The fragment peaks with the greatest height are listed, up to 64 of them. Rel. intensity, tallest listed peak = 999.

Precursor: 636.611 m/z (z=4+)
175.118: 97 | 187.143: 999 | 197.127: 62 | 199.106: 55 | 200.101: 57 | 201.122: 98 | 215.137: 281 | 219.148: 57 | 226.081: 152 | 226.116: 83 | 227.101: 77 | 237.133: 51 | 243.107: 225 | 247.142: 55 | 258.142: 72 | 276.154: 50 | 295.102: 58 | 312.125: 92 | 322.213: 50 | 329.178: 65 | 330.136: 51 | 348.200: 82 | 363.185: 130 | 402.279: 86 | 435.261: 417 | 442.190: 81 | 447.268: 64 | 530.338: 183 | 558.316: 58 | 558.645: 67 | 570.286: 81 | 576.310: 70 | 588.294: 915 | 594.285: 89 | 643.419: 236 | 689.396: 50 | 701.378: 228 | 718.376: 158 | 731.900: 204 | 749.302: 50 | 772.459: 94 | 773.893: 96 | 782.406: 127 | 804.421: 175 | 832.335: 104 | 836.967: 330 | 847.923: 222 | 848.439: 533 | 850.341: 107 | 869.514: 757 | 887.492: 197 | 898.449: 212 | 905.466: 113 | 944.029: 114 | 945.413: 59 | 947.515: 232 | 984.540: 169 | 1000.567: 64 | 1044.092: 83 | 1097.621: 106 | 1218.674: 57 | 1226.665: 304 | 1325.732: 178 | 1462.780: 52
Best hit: TINQSLLTPLHVEIDPEIQKVR
Certainty: 99%
Modifications: none | Elemental formula: C113H191N31O35 | Calculated mass: 2542.4119 Da | Precursor neutral mass: 2542.415 Da | Residues the ladder does not order: T1-I2, P9-L10, K20-V21
Fragment assignments: 187.14 is a2 | 869.51 is y7 | 435.26 is y7^2 | 836.97 is y14^2 | 1226.67 is y10 | 215.14 is b2 | 643.42 is y5 | 243.11 is internal-NQ | 731.90 is y12^2 | 887.49 is y15^2 | 530.34 is y4 | 1325.73 is y11 | 984.54 is y8 | 944.03 is y16^2 | 1097.62 is y9 | 201.12 is internal-SL | 175.12 is y1 | 772.46 is y6 | 312.13 is internal-NQS-18 | 402.28 is y3 | 1044.09 is y18^2 | 348.20 is internal-PLH | 227.10 is internal-PE | 576.31 is internal-PLHVE | 329.18 is b3 | 1000.57 is y17^2 | 447.27 is internal-PLHV | 197.13 is b2-18 | 558.32 is y14^3 | 1218.67 is b11 | 199.11 is internal-TP | 1462.78 is y12 | 237.13 is internal-HV | 330.14 is internal-NQS | 322.21 is y5^2 | 689.40 is internal-PLHVEI

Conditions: Source organism: Homo sapiens. Experimental condition: material: urine; method: MStern blot, Q Exactive, 75 min gradient, DDA. Dissociation method: HCD.